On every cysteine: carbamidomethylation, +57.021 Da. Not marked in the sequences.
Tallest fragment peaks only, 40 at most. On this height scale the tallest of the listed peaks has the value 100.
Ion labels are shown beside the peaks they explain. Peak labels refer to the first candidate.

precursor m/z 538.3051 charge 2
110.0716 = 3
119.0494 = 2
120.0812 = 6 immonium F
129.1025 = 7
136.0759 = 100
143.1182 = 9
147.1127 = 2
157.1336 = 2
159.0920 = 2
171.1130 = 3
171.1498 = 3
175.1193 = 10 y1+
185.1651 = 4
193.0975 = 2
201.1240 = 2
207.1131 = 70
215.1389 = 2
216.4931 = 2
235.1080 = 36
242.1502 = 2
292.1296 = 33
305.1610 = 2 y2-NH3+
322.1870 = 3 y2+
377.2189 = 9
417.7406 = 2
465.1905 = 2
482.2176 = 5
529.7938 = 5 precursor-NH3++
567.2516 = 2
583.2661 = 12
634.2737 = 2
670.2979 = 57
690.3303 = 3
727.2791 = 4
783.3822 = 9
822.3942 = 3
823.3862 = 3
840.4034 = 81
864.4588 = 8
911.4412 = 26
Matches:
  RDLLQQFR (0.90)
Chemical formula: C47H78N16O13
Error: +2.1 ppm
Backbone bonds with an ion: 2 of 7
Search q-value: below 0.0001
Protein: Plectin (Plec, Q9QXS1)
Measured neutral mass: 1074.596 Da
Residues whose order the peaks leave open: R1-Q6
Looks chimeric with: YAGLSTCFR [z=2] - b2+ 235.1080, b3+ 292.1296, y3+ 482.2176, y4+ 583.2661, y5+ 670.2979, y6+ 783.3822, y7+ 840.4034, y8+ 911.4412

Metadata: Species of origin: Mus musculus. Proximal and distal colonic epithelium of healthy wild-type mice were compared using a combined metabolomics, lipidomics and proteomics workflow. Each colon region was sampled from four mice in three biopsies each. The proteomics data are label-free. Experimental condition: genotype: wild type; health: healthy. Protein cleavage by trypsin. Fragmentation: HCD; instrument: Q Exactive HF-X.